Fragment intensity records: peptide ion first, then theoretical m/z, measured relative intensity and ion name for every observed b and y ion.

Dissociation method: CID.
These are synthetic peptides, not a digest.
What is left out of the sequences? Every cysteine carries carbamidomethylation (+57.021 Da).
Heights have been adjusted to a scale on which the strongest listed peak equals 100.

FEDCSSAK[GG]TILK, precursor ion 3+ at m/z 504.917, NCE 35
147.113(3) <y1>
187.144(4) <y3++>
260.197(10) <y2>
277.118(28) <b2>
358.737(14) <y5++>
373.281(3) <y3>
392.145(9) <b3>
394.255(15) <y6++>
437.771(11) <y7++>
474.329(28) <y4>
481.287(7) <y8++>
520.211(2) <b8++>
552.176(10) <b4>
561.303(27) <y9++>
570.735(7) <b9++>
618.816(100) <y10++>
627.277(8) <b10++>
639.208(7) <b5>
683.338(39) <y11++>
716.466(18) <y5>
726.240(3) <b6>
787.504(11) <y6>
797.277(6) <b7>
874.536(6) <y7>
961.568(4) <y8>
1140.463(1) <b9>

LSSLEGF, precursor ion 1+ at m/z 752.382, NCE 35
288.155(6) <b3>
352.150(14) <y3>
401.239(13) <b4>
465.234(14) <y4>
530.282(100) <b5>
552.266(33) <y5>
587.304(48) <b6>
639.298(15) <y6>

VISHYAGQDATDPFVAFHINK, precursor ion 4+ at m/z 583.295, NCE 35
213.160(7) <b2>
243.806(2) <y6+++>
261.156(2) <y2>
300.661(1) <b5++>
358.203(2) <y9+++>
365.206(3) <y6++>
374.240(3) <y3>
396.545(1) <y10+++>
414.740(6) <y7++>
428.719(13) <b8++>
430.228(2) <y11+++>
437.251(2) <b4>
453.907(4) <y12+++>
486.233(32) <b9++>
488.274(2) <y8++>
492.249(2) <y13+++>
511.299(4) <y4>
521.751(11) <b10++>
534.935(10) <y14+++>
536.801(44) <y9++>
553.942(8) <y15+++>
572.275(10) <b11++>
594.314(13) <y10++>
600.314(1) <b5>
629.789(5) <b12++>
631.976(2) <y17+++>
644.838(72) <y11++>
652.979(1) <b18+++>
658.367(9) <y5>
671.351(12) <b6>
677.662(3) <y18+++>
678.315(3) <b13++>
680.356(32) <y12++>
690.674(2) <b19+++>
706.673(100) <y19+++>
728.373(15) <b7>
729.404(17) <y6>
737.870(35) <y13++>
744.367(18) <y20+++>
751.849(5) <b14++>
801.899(2) <y14++>
828.473(3) <y7>
830.410(5) <y15++>
856.431(5) <b8>
865.928(2) <y16++>
947.460(3) <y17++>
971.458(3) <b9>
1072.594(2) <y9>

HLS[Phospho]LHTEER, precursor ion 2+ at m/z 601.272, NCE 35
175.119(4) <y1>
251.150(100) <b2>
266.120(2) <b4++>
267.630(1) <y4++>
304.162(73) <y2>
336.159(2) <y5++>
385.173(1) <b6++>
418.149(9) <b3>
433.204(34) <y3>
476.200(2) <y7++>
531.233(12) <b4>
532.742(12) <y8++>
534.252(71) <y4>
668.292(13) <b5>
671.311(45) <y5>
769.339(3) <b6>
784.395(43) <y6>
898.382(36) <b7>
951.393(55) <y7>
1027.424(9) <b8>
1064.477(4) <y8>

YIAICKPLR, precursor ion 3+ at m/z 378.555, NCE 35
277.155(9) <b2>
337.194(3) <y5++>
385.256(1) <y3>
393.736(2) <y6++>
429.255(100) <y7++>
485.797(7) <y8++>

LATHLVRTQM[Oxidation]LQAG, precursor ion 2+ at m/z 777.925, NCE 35
388.219(3) <y4>
423.235(3) <b4>
460.735(2) <y8++>
510.801(2) <b9++>
535.254(2) <y5>
536.319(10) <b5>
566.811(2) <y10++>
584.319(11) <b10++>
635.388(17) <b6>
640.861(24) <b11++>
663.313(3) <y6>
685.864(9) <y12++>
704.890(100) <b12++>
721.383(5) <y13++>
740.409(74) <b13++>
764.361(2) <y7>
791.489(8) <b7>
892.536(4) <b8>
920.462(12) <y8>
1019.530(15) <y9>
1020.595(13) <b9>
1132.614(5) <y10>
1167.630(11) <b10>
1269.673(1) <y11>
1280.714(10) <b11>

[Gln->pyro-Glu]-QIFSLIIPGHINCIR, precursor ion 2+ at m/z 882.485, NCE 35
372.192(2) <b3>
459.224(3) <b4>
483.751(4) <y8++>
540.293(2) <y9++>
562.277(3) <y4>
572.308(19) <b5>
675.361(3) <y5>
685.392(29) <b6>
696.893(1) <y12++>
770.427(1) <y13++>
798.476(5) <b7>
812.420(2) <y6>
869.441(2) <y7>
966.494(100) <y8>
1079.578(21) <y9>
1089.609(1) <b10>
1192.662(6) <y10>
1202.693(2) <b11>

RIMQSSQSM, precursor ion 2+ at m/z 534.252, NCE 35
237.090(40) <y2>
270.192(10) <b2>
352.181(3) <b6++>
365.149(10) <y3>
401.233(30) <b3>
416.211(7) <b7++>
452.181(43) <y4>
459.727(100) <b8++>
529.292(13) <b4>
616.324(17) <b5>
667.272(23) <y6>
703.356(20) <b6>
798.312(7) <y7>
831.414(63) <b7>
918.446(30) <b8>

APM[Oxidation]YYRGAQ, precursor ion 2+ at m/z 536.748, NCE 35
169.097(5) <b2>
218.114(2) <y2>
275.135(2) <y3>
316.133(7) <b3>
379.185(2) <y6++>
399.684(5) <b6++>
428.195(3) <b7++>
431.236(8) <y4>
452.703(34) <y7++>
463.713(12) <b8++>
479.196(16) <b4>
501.229(100) <y8++>
594.299(21) <y5>
642.259(4) <b5>
757.363(32) <y6>
798.360(7) <b6>
855.382(2) <b7>
904.398(14) <y7>
926.419(18) <b8>

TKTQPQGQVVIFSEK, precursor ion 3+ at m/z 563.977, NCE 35
230.150(10) <b2>
331.198(2) <b3>
342.687(4) <b6++>
361.708(5) <y6++>
363.187(7) <y3>
411.242(6) <y7++>
435.227(12) <b8++>
459.256(22) <b4>
475.271(9) <y8++>
484.762(36) <b9++>
503.782(4) <y9++>
510.256(20) <y4>
534.296(22) <b10++>
556.309(4) <b5>
590.838(9) <b11++>
616.338(100) <y11++>
623.340(32) <y5>
664.372(5) <b12++>
680.367(5) <y12++>
684.367(6) <b6>
707.888(2) <b13++>
722.408(51) <y6>
730.891(42) <y13++>
741.389(3) <b7>
772.409(4) <b14++>
794.938(2) <y14++>
821.477(18) <y7>
869.448(5) <b8>
949.535(2) <y8>
968.516(5) <b9>
1006.557(6) <y9>
1067.584(1) <b10>
1231.668(2) <y11>

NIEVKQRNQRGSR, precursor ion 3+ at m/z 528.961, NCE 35
175.119(3) <y1>
228.134(14) <b2>
238.140(1) <y4++>
302.170(3) <y5++>
319.172(5) <y3>
357.177(12) <b3>
359.191(9) <y6++>
434.754(3) <b7++>
437.242(5) <y7++>
456.245(4) <b4>
475.274(3) <y4>
501.271(8) <y8++>
555.804(4) <b9++>
565.318(13) <y9++>
603.332(1) <y5>
614.853(21) <y10++>
633.855(6) <b10++>
662.366(31) <b11++>
679.374(100) <y11++>
705.882(8) <b12++>
712.399(3) <b6>
717.375(3) <y6>
735.916(3) <y12++>
868.500(3) <b7>

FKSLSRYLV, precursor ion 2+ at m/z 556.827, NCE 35
231.170(7) <y2>
276.171(21) <b2>
363.203(4) <b3>
441.745(1) <b7++>
476.287(5) <b4>
483.293(15) <y8++>
498.287(2) <b8++>
550.335(4) <y4>
563.319(1) <b5>
637.367(18) <y5>
750.451(19) <y6>
837.483(100) <y7>